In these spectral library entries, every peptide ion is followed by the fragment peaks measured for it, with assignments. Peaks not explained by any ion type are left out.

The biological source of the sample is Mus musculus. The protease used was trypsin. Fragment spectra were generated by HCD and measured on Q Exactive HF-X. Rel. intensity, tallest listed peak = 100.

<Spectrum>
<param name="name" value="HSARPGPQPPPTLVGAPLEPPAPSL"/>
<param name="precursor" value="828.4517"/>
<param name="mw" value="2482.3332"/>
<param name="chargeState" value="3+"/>
<peak_mz>183.1495 185.0921 185.1649 195.1130 211.1440 213.1600 219.1337 266.1501 298.1770 316.1864 340.1868 387.2234 437.2423 450.2353 452.2373 484.2773 513.2657 581.3292 605.3303 612.3156 668.8599 718.3936 746.9053 782.4230 831.4256 887.4904 952.0138 1000.5400 1084.5814 1129.6198 1435.7787 1492.7946 1535.8418 1563.8420</peak_mz>
<rel_int>12 22 12 11 10 8 12 40 4 82 20 3 4 5 7 5 3 100 8 4 11 10 18 43 24 12 45 5 15 2 6 3 4 22</rel_int>
<ann>"internal-PL-CO" "internal-PS" "internal-LV-CO" "internal-PP" "internal-PL" "internal-LV" "y2+" "internal-PPA" "y3-H2O+" "y3+" "internal-PLE" "y4+" "internal-PLEP" "internal-PPAPS" "b4+" "y5+" "b10++" "y6+" "internal-PLEPPA" "b12++" "b13++" "b14++" "b15++" "b16++" "b8+" "b18++" "b19++" "b20++" "b22++" "y12-H2O+" "b14+" "b15+" "a16+" "b16+"</ann>
</Spectrum>
Certainty: almost certain

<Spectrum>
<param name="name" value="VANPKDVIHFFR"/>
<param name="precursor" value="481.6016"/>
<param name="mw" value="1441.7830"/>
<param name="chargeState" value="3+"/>
<peak_mz>110.0715 120.0810 143.1178 303.6599 322.1865 386.8833 469.2551 531.2974 579.8238 606.3145 719.3987 724.3948 818.4603 837.4698 933.4962 1061.5837</peak_mz>
<rel_int>81 100 71 25 19 16 53 24 67 55 28 14 20 7 56 10</rel_int>
<ann>"Imm-H" "Imm-F" "a2+" "y4++" "y2+" "y9+++" "y3+" "y8++" "y9++" "y4+" "y5+" "b7+" "y6+" "b8+" "y7+" "y8+"</ann>
</Spectrum>
Certainty: almost certain